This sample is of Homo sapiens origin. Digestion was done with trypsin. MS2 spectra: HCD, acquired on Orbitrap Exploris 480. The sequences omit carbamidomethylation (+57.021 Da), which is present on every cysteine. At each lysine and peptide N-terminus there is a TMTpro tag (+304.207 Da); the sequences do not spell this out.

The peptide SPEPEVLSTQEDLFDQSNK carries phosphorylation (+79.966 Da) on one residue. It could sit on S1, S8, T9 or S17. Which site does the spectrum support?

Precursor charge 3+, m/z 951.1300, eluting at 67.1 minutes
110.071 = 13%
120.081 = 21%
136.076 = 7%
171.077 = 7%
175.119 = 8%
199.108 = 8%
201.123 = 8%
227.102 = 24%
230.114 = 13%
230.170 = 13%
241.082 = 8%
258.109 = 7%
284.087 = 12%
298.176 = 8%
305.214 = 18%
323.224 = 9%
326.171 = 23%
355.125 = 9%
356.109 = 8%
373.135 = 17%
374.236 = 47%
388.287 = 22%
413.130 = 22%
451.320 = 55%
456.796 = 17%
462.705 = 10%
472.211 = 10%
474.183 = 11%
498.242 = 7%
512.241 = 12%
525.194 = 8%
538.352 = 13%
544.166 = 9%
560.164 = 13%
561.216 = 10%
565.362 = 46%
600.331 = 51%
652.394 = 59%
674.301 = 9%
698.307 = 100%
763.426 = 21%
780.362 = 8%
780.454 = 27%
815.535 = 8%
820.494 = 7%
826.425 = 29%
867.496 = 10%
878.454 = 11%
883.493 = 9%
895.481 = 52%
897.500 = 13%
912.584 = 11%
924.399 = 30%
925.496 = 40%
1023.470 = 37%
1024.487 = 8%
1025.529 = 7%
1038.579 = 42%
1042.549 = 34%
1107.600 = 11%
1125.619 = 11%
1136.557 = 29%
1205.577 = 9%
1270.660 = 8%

The site turns out to be S1: S[Phospho]PEPEVLSTQEDLFDQSNK. Agreement with b3 at 698.307, b5 at 924.399 and b6 at 1023.470 is found for S1 but not for S8. The modification must be on S1, not on T9, to fit b3 at 698.307, b5 at 924.399 and b6 at 1023.470. Modification at S1 explains y3 at 652.394, b3 at 698.307 and y5 at 895.481; modification at S17 does not.

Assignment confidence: fairly confident
Labelled peaks: 120.081 = imm. F, 199.108 = PE-CO internal, 201.123 = LS internal, 227.102 = PE internal, 230.114 = TQ internal, 258.109 = QE internal, 305.214 = cleaved tag, 326.171 = PEV internal, 355.125 = QED-H2O internal, 373.135 = QED internal, 451.320 = y1, 472.211 = b1, 474.183 = TQED internal, 565.362 = y2, 600.331 = b3-H3PO4, 652.394 = y3, 698.307 = b3, 763.426 = y4-NH3, 780.454 = y4, 826.425 = b5-H3PO4, 878.454 = y5-NH3, 895.481 = y5, 924.399 = b5, 925.496 = b6-H3PO4, 1023.470 = b6, 1025.529 = y6-NH3, 1038.579 = b7-H3PO4, 1042.549 = y6, 1125.619 = b8-H3PO4, 1136.557 = b7, 1205.577 = b8-H2O, 1270.660 = y8